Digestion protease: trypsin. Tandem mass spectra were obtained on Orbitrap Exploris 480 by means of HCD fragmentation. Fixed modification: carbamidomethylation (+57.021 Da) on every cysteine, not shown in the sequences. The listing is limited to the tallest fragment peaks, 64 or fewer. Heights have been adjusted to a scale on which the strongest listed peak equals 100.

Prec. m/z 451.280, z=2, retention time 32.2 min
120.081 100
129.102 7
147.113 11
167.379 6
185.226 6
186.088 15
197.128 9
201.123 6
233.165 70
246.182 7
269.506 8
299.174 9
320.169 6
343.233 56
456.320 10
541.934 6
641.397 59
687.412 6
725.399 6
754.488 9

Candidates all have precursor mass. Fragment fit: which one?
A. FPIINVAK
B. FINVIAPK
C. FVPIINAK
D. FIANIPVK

Pick D, FIANIPVK.

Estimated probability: 0.99
Labelled peaks:
147.113	y1
246.182	y2
343.233	y3
456.320	y4
641.397	y6
754.488	y7
129.102	y1-H2O
233.165	a2
186.088	internal AN
197.128	internal PV
299.174	internal IAN
120.081	immonium F